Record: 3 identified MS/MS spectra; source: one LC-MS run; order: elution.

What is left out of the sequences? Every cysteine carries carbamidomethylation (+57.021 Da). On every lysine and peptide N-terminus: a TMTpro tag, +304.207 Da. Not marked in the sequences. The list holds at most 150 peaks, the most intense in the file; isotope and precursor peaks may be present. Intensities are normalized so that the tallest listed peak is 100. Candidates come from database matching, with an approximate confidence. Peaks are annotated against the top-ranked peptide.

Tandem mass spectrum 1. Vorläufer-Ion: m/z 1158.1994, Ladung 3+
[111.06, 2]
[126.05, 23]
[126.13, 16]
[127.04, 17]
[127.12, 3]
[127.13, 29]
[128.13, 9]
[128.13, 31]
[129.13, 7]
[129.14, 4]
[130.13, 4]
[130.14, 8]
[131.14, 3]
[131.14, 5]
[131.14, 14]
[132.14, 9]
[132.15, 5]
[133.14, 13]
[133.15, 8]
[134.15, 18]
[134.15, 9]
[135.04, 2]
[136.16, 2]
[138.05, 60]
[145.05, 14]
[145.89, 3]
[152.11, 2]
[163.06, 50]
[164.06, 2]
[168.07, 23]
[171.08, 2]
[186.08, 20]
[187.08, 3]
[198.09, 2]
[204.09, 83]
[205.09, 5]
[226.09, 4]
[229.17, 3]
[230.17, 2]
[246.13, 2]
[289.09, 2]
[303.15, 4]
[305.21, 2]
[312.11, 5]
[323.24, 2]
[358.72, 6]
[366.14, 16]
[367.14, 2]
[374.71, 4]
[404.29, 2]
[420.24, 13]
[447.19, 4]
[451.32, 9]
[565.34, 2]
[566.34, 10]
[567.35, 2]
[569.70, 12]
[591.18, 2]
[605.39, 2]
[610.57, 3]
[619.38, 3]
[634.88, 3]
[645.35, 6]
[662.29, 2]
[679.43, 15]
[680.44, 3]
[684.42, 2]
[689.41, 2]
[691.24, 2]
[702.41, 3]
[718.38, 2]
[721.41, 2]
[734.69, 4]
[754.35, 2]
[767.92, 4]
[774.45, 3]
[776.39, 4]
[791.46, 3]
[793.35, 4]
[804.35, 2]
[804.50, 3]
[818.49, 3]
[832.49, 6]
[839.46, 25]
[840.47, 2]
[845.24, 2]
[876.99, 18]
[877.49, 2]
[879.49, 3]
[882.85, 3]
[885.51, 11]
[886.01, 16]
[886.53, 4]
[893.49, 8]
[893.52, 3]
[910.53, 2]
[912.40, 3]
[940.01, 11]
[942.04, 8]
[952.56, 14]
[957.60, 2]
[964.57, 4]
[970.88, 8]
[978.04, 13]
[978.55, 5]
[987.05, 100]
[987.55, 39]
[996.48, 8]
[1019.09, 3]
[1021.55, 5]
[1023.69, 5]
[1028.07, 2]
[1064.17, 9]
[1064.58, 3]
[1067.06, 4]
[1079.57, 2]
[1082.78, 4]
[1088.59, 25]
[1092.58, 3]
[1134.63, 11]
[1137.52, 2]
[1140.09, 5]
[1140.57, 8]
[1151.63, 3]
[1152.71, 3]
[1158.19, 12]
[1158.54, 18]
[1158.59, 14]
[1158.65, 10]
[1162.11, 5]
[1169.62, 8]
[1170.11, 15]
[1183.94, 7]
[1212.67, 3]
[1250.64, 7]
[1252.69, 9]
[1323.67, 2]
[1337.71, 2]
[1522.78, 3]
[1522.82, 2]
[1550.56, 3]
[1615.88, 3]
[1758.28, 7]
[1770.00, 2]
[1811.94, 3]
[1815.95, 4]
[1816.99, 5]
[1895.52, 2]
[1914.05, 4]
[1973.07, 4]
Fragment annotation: 451.32 -> y1 +K; 566.34 -> y2 +D; 679.43 -> y3 +I; 839.46 -> y4 +C; 420.24 -> y4 2+; 1151.63 -> y7 +AQI; 1252.69 -> y8 +T; 138.05 -> oxonium HexNAc fragment; 168.07 -> oxonium HexNAc-2H2O; 186.08 -> oxonium HexNAc-H2O; 204.09 -> oxonium HexNAc; 366.14 -> oxonium HexHexNAc; 885.51 -> Y0 2+; 987.05 -> Y1 2+; 1088.59 -> Y2 2+; 1250.64 -> Y4 2+; 1973.07 -> Y1; 1158.19 -> p 3+; 305.21 -> intact tag; 126.13 -> reporter; 127.12 -> reporter; 127.13 -> reporter; 128.13 -> reporter; 128.13 -> reporter; 129.13 -> reporter; 129.14 -> reporter; 130.13 -> reporter; 130.14 -> reporter; 131.14 -> reporter; 131.14 -> reporter; 131.14 -> reporter; 132.14 -> reporter; 132.15 -> reporter; 133.14 -> reporter; 133.15 -> reporter; 134.15 -> reporter; 134.15 -> reporter; 187.08 -> oxonium HexNAc-H2O 13C; 205.09 -> oxonium HexNAc 13C; 367.14 -> oxonium HexHexNAc 13C; 567.35 -> y2 13C; 680.44 -> y3 13C; 840.47 -> y4 13C; 886.01 -> Y0 2+ 13C; 987.55 -> Y1 2+ 13C
Best hit: N(+1702.58)VTAQICIDK [good, 90%]
Calculated monoisotopic mass: 3471.5816 Da
Intensity explained: 56%
Neutral mass: 3471.576 Da
Residues whose order the peaks leave open: N1-V2, A4-I6

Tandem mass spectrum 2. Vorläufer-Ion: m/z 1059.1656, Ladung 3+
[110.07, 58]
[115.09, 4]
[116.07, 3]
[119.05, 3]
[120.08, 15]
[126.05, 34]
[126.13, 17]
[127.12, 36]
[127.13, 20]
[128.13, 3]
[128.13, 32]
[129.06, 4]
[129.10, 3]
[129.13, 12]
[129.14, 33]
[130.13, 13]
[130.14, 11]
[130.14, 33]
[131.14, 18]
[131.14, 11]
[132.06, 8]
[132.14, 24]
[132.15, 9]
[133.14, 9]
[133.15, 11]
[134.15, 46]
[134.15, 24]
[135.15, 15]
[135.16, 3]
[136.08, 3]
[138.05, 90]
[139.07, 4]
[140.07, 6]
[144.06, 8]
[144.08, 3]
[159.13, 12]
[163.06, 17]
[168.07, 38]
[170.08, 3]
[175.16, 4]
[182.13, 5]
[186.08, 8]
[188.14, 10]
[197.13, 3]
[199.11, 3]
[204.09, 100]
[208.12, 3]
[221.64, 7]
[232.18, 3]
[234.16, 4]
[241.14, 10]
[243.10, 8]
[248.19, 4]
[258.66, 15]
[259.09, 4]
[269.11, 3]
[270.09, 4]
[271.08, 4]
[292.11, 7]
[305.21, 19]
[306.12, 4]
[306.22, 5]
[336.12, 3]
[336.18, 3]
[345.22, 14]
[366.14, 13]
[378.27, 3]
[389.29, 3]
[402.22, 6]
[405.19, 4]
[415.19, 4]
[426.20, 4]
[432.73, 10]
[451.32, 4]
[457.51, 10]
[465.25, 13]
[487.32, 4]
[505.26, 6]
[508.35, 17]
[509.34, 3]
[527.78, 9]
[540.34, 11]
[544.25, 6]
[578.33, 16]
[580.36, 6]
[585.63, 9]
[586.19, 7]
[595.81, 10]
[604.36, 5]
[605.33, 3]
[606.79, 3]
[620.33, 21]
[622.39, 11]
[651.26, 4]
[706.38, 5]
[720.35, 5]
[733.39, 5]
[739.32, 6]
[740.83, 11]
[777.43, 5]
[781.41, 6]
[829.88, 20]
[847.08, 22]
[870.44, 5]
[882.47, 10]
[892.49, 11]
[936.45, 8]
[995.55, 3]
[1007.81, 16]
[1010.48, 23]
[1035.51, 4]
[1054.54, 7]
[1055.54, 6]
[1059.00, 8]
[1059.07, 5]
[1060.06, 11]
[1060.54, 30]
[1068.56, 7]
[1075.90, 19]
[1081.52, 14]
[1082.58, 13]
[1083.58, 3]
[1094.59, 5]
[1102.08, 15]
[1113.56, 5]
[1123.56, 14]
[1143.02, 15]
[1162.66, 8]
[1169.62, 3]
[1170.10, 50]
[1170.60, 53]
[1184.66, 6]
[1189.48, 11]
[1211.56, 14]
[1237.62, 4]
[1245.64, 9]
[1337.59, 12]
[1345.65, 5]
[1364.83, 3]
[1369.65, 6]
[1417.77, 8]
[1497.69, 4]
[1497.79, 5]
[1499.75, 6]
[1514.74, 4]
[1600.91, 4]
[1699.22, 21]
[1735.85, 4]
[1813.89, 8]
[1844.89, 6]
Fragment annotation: 451.32 -> y1 +K; 508.35 -> y2 +G; 622.39 -> y3 +N; 882.47 -> y5 +ME; 1082.58 -> y7 +SL; 1245.64 -> y8 +Y; 465.25 -> b1 +C; 578.33 -> b2 +I; 706.38 -> b3 +Q; 777.43 -> b4 +A; 1054.54 -> b6 +NY; 1514.74 -> b10; 432.73 -> y5-H2O 2+; 1123.56 -> b7-H2O; 1237.62 -> b8-NH3; 1497.69 -> b10-NH3; 138.05 -> oxonium HexNAc fragment; 144.06 -> oxonium HexNAc fragment; 168.07 -> oxonium HexNAc-2H2O; 186.08 -> oxonium HexNAc-H2O; 204.09 -> oxonium HexNAc; 366.14 -> oxonium HexHexNAc; 1068.56 -> Y0 2+; 1170.10 -> Y1 2+; 136.08 -> immonium Y; 305.21 -> intact tag; 126.13 -> reporter; 127.12 -> reporter; 127.13 -> reporter; 128.13 -> reporter; 128.13 -> reporter; 129.13 -> reporter; 129.14 -> reporter; 130.13 -> reporter; 130.14 -> reporter; 130.14 -> reporter; 131.14 -> reporter; 131.14 -> reporter; 132.14 -> reporter; 132.15 -> reporter; 133.14 -> reporter; 133.15 -> reporter; 134.15 -> reporter; 134.15 -> reporter; 135.15 -> reporter; 135.16 -> reporter; 1055.54 -> b6 13C; 1083.58 -> y7 13C; 1170.60 -> Y1 2+ 13C
Best hit: CIQANYSLMENGK, glycosylated (about 1038 Da of glycan, composition uncertain), taking the precursor as the M+1 isotope peak [good, 90%]
Neutral mass: 3174.475 Da

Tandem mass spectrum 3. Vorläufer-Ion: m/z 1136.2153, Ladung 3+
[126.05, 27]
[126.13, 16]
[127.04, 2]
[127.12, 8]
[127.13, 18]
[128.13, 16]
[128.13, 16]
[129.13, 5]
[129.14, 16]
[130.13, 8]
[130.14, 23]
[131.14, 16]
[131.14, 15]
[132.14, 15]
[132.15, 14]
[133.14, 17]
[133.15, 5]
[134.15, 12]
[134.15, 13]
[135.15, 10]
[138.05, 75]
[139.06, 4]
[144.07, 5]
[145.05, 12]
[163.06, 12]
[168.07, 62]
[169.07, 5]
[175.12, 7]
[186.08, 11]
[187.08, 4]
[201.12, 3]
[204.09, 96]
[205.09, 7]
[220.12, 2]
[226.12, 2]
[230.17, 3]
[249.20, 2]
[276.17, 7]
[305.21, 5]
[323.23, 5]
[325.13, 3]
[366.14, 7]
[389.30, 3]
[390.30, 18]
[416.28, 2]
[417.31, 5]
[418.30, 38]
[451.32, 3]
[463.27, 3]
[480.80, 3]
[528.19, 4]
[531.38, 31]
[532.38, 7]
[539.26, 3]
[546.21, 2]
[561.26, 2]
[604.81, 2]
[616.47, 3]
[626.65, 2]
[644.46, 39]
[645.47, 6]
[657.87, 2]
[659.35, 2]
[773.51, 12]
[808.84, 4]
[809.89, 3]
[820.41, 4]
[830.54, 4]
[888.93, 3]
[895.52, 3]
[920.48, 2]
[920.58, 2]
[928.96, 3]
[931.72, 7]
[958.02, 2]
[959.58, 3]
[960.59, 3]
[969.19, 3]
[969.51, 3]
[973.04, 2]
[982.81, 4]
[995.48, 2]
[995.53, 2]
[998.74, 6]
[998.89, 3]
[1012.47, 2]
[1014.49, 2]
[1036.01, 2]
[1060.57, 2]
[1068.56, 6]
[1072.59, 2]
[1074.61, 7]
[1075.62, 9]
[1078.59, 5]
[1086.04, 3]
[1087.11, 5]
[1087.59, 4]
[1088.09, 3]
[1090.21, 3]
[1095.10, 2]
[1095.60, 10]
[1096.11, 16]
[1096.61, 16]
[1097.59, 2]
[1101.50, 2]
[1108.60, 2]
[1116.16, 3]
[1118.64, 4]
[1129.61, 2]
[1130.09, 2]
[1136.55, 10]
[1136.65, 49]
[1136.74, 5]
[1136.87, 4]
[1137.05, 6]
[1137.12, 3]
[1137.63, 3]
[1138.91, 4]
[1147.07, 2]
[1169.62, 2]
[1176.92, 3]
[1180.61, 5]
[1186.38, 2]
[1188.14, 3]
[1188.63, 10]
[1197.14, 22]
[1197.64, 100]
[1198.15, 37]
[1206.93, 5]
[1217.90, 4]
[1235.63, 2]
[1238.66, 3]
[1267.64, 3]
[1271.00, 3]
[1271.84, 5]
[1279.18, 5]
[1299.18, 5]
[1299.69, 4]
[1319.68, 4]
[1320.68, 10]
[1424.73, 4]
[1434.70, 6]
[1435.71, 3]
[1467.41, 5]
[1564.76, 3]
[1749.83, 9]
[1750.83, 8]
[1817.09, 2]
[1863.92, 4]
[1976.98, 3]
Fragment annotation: 175.12 -> y1 +R; 276.17 -> y2 +T; 418.30 -> b1 +I; 531.38 -> b2 +L; 644.46 -> b3 +I; 830.54 -> b4 +W; 959.58 -> b5 +E; 1074.61 -> b6 +D; 390.30 -> a1; 616.47 -> a3; 138.05 -> oxonium HexNAc fragment; 144.07 -> oxonium HexNAc fragment; 168.07 -> oxonium HexNAc-2H2O; 186.08 -> oxonium HexNAc-H2O; 204.09 -> oxonium HexNAc; 366.14 -> oxonium HexHexNAc; 528.19 -> oxonium Hex2HexNAc; 1095.60 -> Y0 2+; 1197.14 -> Y1 2+; 201.12 -> int(SL); 305.21 -> intact tag; 126.13 -> reporter; 127.12 -> reporter; 127.13 -> reporter; 128.13 -> reporter; 128.13 -> reporter; 129.13 -> reporter; 129.14 -> reporter; 130.13 -> reporter; 130.14 -> reporter; 131.14 -> reporter; 131.14 -> reporter; 132.14 -> reporter; 132.15 -> reporter; 133.14 -> reporter; 133.15 -> reporter; 134.15 -> reporter; 134.15 -> reporter; 135.15 -> reporter; 139.06 -> oxonium HexNAc fragment 13C; 169.07 -> oxonium HexNAc-2H2O 13C; 187.08 -> oxonium HexNAc-H2O 13C; 205.09 -> oxonium HexNAc 13C; 532.38 -> b2 13C; 645.47 -> b3 13C; 960.59 -> b5 13C; 1075.62 -> b6 13C; 1096.11 -> Y0 2+ 13C; 1096.61 -> Y0 2+ 13C2
Best hit: ILIWEDGSLEINN(+1216.42)ITR [good, 90%]
Calculated monoisotopic mass: 3405.6245 Da
Intensity explained: 57%
Neutral mass: 3405.624 Da
Residues whose order the peaks leave open: G7-I14

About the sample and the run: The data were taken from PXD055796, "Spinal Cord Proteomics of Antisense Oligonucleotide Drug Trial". The analysed material came from Homo sapiens. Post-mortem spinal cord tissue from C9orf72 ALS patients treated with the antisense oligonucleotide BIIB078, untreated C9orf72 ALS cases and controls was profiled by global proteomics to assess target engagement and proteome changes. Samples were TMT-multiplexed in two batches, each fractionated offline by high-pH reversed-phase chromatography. Digestion protease: trypsin. Instrument used: Orbitrap Astral. Fragmentation used: HCD.